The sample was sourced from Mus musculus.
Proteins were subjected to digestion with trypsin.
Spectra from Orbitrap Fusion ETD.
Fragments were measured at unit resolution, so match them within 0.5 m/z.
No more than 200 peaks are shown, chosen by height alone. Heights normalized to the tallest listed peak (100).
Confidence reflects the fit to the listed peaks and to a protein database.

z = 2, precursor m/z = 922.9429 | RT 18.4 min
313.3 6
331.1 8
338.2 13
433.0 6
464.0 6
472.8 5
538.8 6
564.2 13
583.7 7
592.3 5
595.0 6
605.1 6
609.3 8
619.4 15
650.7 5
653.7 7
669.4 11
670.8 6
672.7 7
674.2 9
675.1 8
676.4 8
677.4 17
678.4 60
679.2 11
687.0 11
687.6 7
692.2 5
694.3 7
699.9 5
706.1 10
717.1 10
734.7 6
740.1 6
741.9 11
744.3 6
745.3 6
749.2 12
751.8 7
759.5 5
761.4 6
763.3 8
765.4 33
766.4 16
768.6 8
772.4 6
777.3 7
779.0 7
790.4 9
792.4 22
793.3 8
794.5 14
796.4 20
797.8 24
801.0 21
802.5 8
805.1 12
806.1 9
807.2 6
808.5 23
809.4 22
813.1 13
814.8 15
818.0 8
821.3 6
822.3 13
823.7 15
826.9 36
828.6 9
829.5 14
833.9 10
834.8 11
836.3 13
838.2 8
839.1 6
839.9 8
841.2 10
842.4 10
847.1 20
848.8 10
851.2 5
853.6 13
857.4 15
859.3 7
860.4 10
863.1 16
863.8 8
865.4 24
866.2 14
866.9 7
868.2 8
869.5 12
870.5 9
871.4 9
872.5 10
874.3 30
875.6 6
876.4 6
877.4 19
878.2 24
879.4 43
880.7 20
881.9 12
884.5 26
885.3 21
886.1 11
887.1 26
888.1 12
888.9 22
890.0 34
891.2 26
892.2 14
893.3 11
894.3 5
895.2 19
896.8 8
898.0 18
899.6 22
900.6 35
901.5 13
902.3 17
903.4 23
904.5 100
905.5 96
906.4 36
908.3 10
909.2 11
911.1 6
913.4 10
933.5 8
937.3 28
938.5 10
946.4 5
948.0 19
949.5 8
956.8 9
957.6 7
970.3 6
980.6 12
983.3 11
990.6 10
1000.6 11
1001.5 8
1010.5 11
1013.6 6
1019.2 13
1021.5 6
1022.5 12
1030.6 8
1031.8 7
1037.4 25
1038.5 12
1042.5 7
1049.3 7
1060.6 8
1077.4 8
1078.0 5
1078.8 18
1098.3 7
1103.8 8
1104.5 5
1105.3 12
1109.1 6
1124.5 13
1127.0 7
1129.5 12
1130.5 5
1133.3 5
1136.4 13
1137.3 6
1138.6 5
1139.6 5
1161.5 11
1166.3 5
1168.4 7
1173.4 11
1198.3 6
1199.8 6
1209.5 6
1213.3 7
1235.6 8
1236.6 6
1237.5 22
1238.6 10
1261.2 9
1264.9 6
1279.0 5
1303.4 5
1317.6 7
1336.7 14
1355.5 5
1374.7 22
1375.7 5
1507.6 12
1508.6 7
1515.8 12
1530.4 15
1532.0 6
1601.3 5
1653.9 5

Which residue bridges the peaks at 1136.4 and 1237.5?
Spacing 101.1 -> threonine (T), residue mass 101.0.

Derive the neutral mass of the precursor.
The m/z less the proton mass (1.00728), all multiplied by 2, is 1843.871 Da.

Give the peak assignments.
338.2 y2, 908.3 y8, 1037.4 y9, 1136.4 y10, 1237.5 y11, 619.4 y11++, 808.5 b8, 937.3 b9, 1507.6 b15, 564.2 y5-NH3, 790.4 b8-H2O, 1317.6 b13-H2O, 1374.7 y12 or b14-H2O, 938.5 b9 isotope, 1038.5 y9 isotope, 1137.3 y10 isotope, 1238.6 y11 isotope, 1508.6 b15 isotope

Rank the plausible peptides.
KADGVHTVEPTEAGDYR (firm)

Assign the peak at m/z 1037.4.
m/z 1037.4 is due to y9, that is, the last 9 residues (EPTEAGDYR), charge 1+.

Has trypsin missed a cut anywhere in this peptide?
Count: 1. Location: after K1.